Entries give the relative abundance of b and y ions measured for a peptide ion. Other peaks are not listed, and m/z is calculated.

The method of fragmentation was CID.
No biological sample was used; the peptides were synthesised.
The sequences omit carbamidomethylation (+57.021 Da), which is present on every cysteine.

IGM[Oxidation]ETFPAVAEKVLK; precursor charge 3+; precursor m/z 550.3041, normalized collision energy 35
171.11 2 b2
180.14 1 y3²⁺
244.18 1 y4²⁺
260.20 1 y2
308.71 1 y5²⁺
318.15 3 b3
344.22 2 y6²⁺
359.27 1 y3
393.76 4 y7²⁺
429.28 1 y8²⁺
447.19 3 b4
477.80 27 y9²⁺
601.86 14 y11²⁺
616.40 5 y5
645.82 1 b12²⁺
666.38 23 y12²⁺
687.44 14 y6
695.31 8 b6
695.36 8 b13²⁺
739.90 39 y13²⁺
751.90 3 b14²⁺
768.41 100 y14²⁺
786.51 7 y7
792.36 1 b7
857.55 3 y8
863.40 6 b8
954.60 7 y9
962.47 1 b9
1033.50 1 b10
1101.67 1 y10
1162.54 1 b11
1202.71 1 y11
1290.64 1 b12
1331.76 1 y12
1389.71 1 b13

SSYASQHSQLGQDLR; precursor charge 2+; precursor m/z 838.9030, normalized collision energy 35
288.20 81 y2
338.13 6 b3
381.16 1 b7²⁺
403.23 9 y3
409.17 6 b4
415.23 1 y7²⁺
496.20 4 b5
527.28 7 y9²⁺
531.29 8 y4
545.25 1 b10²⁺
573.76 2 b11²⁺
588.31 71 y5
591.30 3 y10²⁺
624.26 4 b6
634.82 12 y11²⁺
670.34 29 y12²⁺
695.31 1 b13²⁺
701.39 44 y6
751.85 39 b14²⁺
751.87 39 y13²⁺
761.32 38 b7
795.39 10 y14²⁺
848.35 6 b8
916.48 100 y8
976.41 23 b9
1053.54 93 y9
1089.50 35 b10
1146.52 8 b11
1181.60 14 y10
1268.63 24 y11
1274.58 10 b12
1339.67 6 y12
1389.60 84 b13
1502.69 9 b14
1502.73 9 y13

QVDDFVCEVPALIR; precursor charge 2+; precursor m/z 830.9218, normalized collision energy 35
288.20 14 y2
343.16 3 b3
399.25 2 y7²⁺
401.29 24 y3
458.19 3 b4
569.38 100 y5
602.33 3 y10²⁺
605.26 13 b5
659.84 2 y11²⁺
668.45 13 y6
704.33 9 b6
717.36 10 y12²⁺
766.89 9 y13²⁺
797.49 9 y7
864.36 2 b7
957.52 17 y8
993.40 5 b8
1056.59 11 y9
1092.47 27 b9
1203.66 4 y10
1260.56 3 b11
1318.68 1 y11
1373.64 9 b12
1433.71 1 y12
1486.72 12 b13
1532.78 1 y13

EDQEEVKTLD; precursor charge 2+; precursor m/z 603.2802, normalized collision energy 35
245.08 1 b2
247.13 7 y2
288.17 1 y5²⁺
348.18 8 y3
373.14 4 b3
417.22 2 y7²⁺
429.70 1 b7²⁺
476.27 100 y4
480.22 5 b8²⁺
481.25 14 y8²⁺
502.18 14 b4
536.76 45 b9²⁺
575.34 52 y5
631.22 9 b5
704.38 22 y6
730.29 41 b6
833.43 17 y7
858.38 9 b7
959.43 15 b8
961.48 5 y8
1072.52 6 b9
1076.51 1 y9

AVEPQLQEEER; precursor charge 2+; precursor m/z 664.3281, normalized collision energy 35
300.16 5 b3
304.16 2 y2
345.66 1 y5²⁺
397.21 1 b4
433.20 3 y3
466.23 1 y7²⁺
514.75 100 y8²⁺
525.27 1 b5
562.25 8 y4
579.28 16 y9²⁺
628.81 1 y10²⁺
638.35 4 b6
690.31 9 y5
766.41 2 b7
803.39 5 y6
895.45 1 b8
931.45 1 y7
1024.49 2 b9
1028.50 42 y8
1153.54 1 b10
1157.54 4 y9

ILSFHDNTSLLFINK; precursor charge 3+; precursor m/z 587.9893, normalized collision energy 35
227.18 6 b2
261.16 2 y2
261.16 2 y4²⁺
299.67 1 b5²⁺
314.21 1 b3
317.70 3 y5²⁺
357.18 1 b6²⁺
374.24 7 y3
374.24 7 y6²⁺
414.21 1 b7²⁺
417.76 1 y7²⁺
461.28 1 b4
464.73 3 b8²⁺
468.28 1 y8²⁺
508.25 7 b9²⁺
521.31 24 y4
525.30 1 y9²⁺
564.79 17 b10²⁺
582.82 1 y10²⁺
598.33 1 b5
621.33 9 b11²⁺
634.39 33 y5
651.35 2 y11²⁺
694.86 5 b12²⁺
713.36 2 b6
724.88 1 y12²⁺
747.48 13 y6
751.41 2 b13²⁺
768.40 100 y13²⁺
808.43 1 b14²⁺
824.94 11 y14²⁺
827.40 1 b7
834.51 5 y7
928.45 2 b8
935.56 1 y8
1015.48 6 b9
1049.60 1 y9
1128.57 5 b10
1164.63 1 y10
1241.65 1 b11
1301.68 1 y11
1388.72 1 b12

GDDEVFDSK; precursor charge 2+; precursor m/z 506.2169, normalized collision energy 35
147.11 1 y1
173.06 7 b2
234.14 19 y2
248.62 1 y4²⁺
288.08 9 b3
298.16 1 y5²⁺
349.17 24 y3
417.13 14 b4
420.19 10 y7²⁺
477.71 3 y8²⁺
496.24 100 y4
516.19 20 b5
595.31 41 y5
663.26 14 b6
724.35 12 y6
778.29 14 b7
839.38 27 y7
865.32 3 b8